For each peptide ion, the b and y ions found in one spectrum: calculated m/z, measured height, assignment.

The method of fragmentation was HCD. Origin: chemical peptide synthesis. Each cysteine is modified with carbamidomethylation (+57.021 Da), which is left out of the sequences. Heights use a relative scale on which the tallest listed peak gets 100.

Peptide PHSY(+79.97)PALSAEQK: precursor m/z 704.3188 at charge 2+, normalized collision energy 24
1) 1173.5188|100% <y10>
2) 235.1190|87% <b2>
3) 655.7925|86% <y11 2+>
4) 1133.4663|42% <b10>
5) 843.4570|37% <y8>
6) 275.1714|27% <y2>
7) 565.1807|27% <b4>
8) 147.1128|24% <y1>
9) 562.2831|22% <y5>
10) 846.3546|17% <b7>
11) 1004.4237|9% <b9>
12) 322.1510|7% <b3>
13) 475.2511|7% <y4>
14) 1261.5249|7% <b11>
15) 404.2140|5% <y3>
16) 631.2661|5% <b11 2+>
17) 933.3866|5% <b8>
18) 1086.4867|5% <y9>

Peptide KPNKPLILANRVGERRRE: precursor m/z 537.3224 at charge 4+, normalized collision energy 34
1) 673.3959|100% <y17 3+>
2) 560.3323|63% <y14 3+>
3) 839.9948|37% <y14 2+>
4) 641.0449|27% <y16 3+>
5) 603.0306|23% <y15 3+>
6) 308.6855|20% <y4 2+>
7) 340.1979|17% <b3>
8) 226.1550|10% <b2>
9) 148.0604|7% <y1>
10) 468.2929|7% <b4>
11) 678.3843|7% <y11 2+>
12) 765.9594|7% <b14 2+>

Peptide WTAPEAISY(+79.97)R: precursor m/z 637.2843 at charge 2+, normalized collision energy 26
1) 915.3972|100% <y7>
2) 458.2022|58% <y7 2+>
3) 493.7208|45% <y8 2+>
4) 986.4343|39% <y8>
5) 288.1343|21% <b2>
6) 505.1806|19% <y3>
7) 618.2647|14% <y4>
8) 689.3018|14% <y5>
9) 1087.4819|14% <y9>
10) 418.1486|10% <y2>
11) 175.1190|9% <y1>
12) 359.1714|6% <b3>
13) 818.3444|2% <y6>

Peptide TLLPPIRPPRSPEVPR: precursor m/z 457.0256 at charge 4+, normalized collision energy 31
1) 537.6545|100% <y14 3+>
2) 499.9598|97% <y13 3+>
3) 215.1390|16% <b2>
4) 700.9097|10% <y12 2+>
5) 575.3492|9% <y15 3+>
6) 467.6089|8% <y12 3+>
7) 517.7907|3% <y9 2+>
8) 749.4361|3% <y13 2+>
9) 175.1190|2% <y1>
10) 371.2401|2% <y3>
11) 425.2758|2% <b4>
12) 597.3355|2% <y5>
13) 684.3675|1% <y6>